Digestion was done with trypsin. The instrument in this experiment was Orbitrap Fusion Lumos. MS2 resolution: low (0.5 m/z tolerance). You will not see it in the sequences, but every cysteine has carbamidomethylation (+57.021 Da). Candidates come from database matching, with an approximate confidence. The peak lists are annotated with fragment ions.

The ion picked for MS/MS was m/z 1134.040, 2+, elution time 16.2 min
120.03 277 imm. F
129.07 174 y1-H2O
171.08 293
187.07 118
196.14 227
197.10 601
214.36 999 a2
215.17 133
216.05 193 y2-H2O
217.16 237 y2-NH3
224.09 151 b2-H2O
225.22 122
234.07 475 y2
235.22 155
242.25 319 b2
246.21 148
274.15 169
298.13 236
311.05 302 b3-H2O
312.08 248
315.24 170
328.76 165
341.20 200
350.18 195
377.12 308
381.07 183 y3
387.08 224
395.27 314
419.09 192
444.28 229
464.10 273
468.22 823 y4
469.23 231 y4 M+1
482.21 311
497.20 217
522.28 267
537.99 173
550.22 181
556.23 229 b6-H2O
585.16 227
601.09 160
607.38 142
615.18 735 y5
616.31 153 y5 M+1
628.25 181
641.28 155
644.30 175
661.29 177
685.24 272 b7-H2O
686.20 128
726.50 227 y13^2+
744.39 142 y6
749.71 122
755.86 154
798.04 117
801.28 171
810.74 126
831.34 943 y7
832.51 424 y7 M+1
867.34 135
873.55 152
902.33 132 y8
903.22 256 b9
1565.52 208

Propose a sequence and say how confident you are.
QISTSGELSFDSLASEFSFSK
Posterior probability: 99%
Other possibilities: none

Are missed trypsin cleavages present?
Count: 0.

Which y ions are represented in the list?
y2, y3, y4, y5, y6, y7, y8 and y13.